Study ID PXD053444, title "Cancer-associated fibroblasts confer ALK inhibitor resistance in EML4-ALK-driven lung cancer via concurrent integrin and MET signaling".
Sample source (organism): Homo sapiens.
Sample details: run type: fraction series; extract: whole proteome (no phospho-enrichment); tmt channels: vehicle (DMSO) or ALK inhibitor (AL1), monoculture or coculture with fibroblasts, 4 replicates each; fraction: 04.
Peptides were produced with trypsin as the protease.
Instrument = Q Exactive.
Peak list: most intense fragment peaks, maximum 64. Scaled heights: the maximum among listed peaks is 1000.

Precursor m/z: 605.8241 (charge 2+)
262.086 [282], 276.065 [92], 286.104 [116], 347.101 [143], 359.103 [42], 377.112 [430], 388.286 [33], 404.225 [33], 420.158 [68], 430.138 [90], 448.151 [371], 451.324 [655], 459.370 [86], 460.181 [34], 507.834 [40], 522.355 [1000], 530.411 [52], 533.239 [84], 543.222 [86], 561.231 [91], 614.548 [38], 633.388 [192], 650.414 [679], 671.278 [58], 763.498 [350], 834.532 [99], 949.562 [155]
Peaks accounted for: y1 +K(+304.21) (451.324); y2 +A (522.355); y3 +Q (650.414); y4 +L (763.498); y5 +A (834.532); y6 +D (949.562); b2 +TC(+57.02) (262.086); b3 +D (377.112); b4 +A (448.151); b5 +L (561.231); y3-NH3 (633.388); b3-H2O (359.103); b4-H2O (430.138); b5-H2O (543.222); b6-H2O (671.278); a5 (533.239); int. C(+57.02)D (276.065); int. C(+57.02)DA (347.101)
Sequence: TC(+57.02)DALQAK(+304.21)
Confidence: near certain
Explained intensity: 91%
Source protein: NAD(P) transhydrogenase, mitochondrial (NNT, Q13423)
Position in protein: 1072-1079
Species: Homo sapiens
Stretches of unproven order: T1-C2